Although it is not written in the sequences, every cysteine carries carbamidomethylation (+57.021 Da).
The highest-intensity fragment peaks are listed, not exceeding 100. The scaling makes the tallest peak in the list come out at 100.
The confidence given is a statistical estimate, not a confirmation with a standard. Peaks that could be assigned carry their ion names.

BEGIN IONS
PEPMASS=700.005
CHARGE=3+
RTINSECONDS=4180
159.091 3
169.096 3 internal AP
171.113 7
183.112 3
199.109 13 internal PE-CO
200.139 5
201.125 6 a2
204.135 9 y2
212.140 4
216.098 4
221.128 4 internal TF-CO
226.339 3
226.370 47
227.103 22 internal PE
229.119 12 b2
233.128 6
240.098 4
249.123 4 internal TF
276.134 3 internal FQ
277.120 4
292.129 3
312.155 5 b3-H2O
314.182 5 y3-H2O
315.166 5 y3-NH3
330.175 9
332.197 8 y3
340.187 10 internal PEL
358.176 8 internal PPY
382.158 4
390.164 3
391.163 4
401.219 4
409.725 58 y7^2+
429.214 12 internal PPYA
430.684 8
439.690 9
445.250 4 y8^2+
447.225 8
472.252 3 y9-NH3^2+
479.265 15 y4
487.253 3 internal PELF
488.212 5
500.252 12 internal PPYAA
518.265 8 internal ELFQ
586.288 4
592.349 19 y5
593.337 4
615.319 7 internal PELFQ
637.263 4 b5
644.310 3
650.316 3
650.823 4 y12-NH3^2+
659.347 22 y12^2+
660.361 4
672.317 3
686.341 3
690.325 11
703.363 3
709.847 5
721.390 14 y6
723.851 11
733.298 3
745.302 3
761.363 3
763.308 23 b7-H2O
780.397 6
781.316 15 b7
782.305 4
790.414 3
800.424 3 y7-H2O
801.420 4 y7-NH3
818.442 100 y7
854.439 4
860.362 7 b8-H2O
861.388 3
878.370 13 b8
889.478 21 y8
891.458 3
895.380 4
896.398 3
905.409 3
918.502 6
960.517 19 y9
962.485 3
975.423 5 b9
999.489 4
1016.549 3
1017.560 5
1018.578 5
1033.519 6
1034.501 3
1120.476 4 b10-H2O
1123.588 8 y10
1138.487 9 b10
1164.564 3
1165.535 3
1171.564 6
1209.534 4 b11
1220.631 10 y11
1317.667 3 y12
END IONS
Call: LDTFCGSPPYAAPELFQGK 99%
Mods: only the fixed ones; Molecular formula: C96H140N22O29S; Matched intensity: 65%; Neutral mass: 2096.993 Da

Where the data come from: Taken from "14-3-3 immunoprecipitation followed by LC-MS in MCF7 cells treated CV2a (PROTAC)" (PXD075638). The sample under study is from Homo sapiens. Experimental condition: strain: MCF7; material: cells; extract: pan-14-3-3 immunoprecipitation. Cleaved with trypsin. Fragmentation was carried out by HCD, with Orbitrap Exploris 480 as the instrument.